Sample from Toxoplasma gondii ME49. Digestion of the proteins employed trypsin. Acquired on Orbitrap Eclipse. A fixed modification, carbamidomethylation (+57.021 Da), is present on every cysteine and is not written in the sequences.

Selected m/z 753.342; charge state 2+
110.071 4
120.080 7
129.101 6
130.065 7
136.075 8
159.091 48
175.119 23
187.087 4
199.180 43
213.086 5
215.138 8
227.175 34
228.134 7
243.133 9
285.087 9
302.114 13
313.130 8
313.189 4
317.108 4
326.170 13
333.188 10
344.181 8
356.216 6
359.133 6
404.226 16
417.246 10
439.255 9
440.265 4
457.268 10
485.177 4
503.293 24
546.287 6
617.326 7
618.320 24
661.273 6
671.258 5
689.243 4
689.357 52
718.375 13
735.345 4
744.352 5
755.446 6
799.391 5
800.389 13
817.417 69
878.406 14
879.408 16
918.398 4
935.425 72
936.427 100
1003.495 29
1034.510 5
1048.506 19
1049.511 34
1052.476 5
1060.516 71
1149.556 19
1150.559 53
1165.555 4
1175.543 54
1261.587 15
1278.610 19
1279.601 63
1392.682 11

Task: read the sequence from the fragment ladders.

Precursor at m/z 753.342 and 2+, hence neutral mass 1504.669 Da.

y series read C-terminus first; origin at water plus a proton (19.018):
y1 175.119: +156.101 = R
y3 333.188: +158.069 = a gap that may be A + S, or G + T (this step gives no order)
y4 404.226: +71.038 = A
y5 503.293: +99.067 = V
y6 618.320: +115.027 = D
y7 689.357: +71.037 = A
y8 817.417: +128.060 = Q
y9 1003.495: +186.078 = W
y10 1060.516: +57.021 = G
y11 1175.543: +115.027 = D
From: last y ion; to: whole peptide (MH+); difference: 330.13 = an unread stretch

That gives {330.13}DGWQADVA{158.069}R; these steps do not settle the rest.

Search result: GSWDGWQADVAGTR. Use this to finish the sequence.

The gap of 330.13 is GSW, calculated 330.133.
The gap of 158.069 is GT, calculated 158.069.
Peptide mass: 1504.670 Da (calculated).

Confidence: 99%
Peak identities:
159.091: imm W
175.119: y1
228.134: int(VAG)
313.130: b3-18
333.188: y3
359.133: int(WDG)
404.226: y4
485.177: b5-18
503.293: y5
618.320: y6
671.258: b6-18
689.357: y7
800.389: y8-17
817.417: y8
1003.495: y9
1060.516: y10
1175.543: y11
Likely also present: ILETLGCTAELER, 2+, precursor 752.89. Ions: b2 227.175, b3 356.216, y3 417.246, b4 457.268, y4 546.287, y5 617.326, y6 718.375, y7 878.406, y8 935.425, y9 1048.506, y10 1149.556